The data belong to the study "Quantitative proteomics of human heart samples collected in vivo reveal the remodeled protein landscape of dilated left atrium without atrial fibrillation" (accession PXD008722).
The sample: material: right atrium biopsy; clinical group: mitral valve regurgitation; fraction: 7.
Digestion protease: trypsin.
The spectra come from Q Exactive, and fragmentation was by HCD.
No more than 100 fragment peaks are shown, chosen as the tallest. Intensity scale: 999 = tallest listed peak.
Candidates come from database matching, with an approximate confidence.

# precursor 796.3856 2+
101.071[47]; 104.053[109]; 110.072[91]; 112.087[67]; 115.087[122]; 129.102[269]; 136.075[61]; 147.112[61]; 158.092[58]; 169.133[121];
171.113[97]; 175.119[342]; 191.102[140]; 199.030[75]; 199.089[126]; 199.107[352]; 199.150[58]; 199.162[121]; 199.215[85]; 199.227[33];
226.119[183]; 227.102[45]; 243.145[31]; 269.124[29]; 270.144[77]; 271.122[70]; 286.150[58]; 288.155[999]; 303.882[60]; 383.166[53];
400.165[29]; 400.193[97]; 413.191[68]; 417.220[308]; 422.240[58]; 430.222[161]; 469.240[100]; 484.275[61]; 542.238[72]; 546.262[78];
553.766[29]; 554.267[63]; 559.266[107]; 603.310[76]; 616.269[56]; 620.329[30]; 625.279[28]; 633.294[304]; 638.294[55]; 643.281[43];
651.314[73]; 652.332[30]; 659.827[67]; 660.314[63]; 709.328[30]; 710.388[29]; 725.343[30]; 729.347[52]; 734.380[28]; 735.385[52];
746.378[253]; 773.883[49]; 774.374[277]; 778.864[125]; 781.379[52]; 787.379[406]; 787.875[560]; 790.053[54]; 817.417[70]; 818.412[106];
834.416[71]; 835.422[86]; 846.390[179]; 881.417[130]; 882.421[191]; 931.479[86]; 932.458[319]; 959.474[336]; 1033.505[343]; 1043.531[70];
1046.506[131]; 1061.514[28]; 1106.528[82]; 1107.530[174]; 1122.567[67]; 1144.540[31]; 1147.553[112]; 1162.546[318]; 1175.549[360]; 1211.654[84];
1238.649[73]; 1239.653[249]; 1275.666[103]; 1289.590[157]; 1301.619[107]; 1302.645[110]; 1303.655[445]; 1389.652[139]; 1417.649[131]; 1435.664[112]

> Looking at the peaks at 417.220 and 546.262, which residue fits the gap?
gap=129.042; residue=glutamate (E); residue mass=129.043

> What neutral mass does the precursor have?
M = (m/z − 1.00728) × 2 = 1590.757 Da.

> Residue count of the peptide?
Peptide length = 13 residues.

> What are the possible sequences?
AAMRETWLSENQR, 99%

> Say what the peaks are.
101.071 (Imm-Q); 104.053 (Imm-M); 112.087 (Imm-R-17); 115.087 (a2); 158.092 (y1-17); 175.119 (y1); 286.150 (y2-17); 400.193 (y3-17); 413.191 (b4-17); 417.220 (y3); 430.222 (b4); 542.238 (b5-17); 546.262 (y4); 559.266 (b5); 616.269 (y5-17); 633.294 (y5); 643.281 (b6-17); 651.314 (y10-17^2); 659.827 (y10^2); 660.314 (b6); 709.328 (b12^2); 725.343 (y11^2); 729.347 (y6-17); 746.378 (y6); 787.379 (precursor-18^2); 787.875 (precursor-17^2); 846.390 (b7); 931.479 (a8); 932.458 (y7); 959.474 (b8); 1033.505 (y8); 1046.506 (b9); 1144.540 (y9-18); 1147.553 (a10); 1162.546 (y9); 1175.549 (b10); 1289.590 (b11); 1301.619 (y10-17); 1389.652 (a12); 1417.649 (b12)

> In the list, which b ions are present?
b4, b5, b6, b7, b8, b9, b10, b11 and b12.

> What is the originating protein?
Spectrin beta chain, erythrocytic (SPTB, P11277), residues 431 to 443 (shared; other genes: 2).

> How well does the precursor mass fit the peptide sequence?
Theory gives m/z 796.3859; the error is then -0.4 ppm.

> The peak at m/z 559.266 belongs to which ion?
Peak at m/z 559.266, assigned b5: the first 5 residues (AAMRE), charge 1+.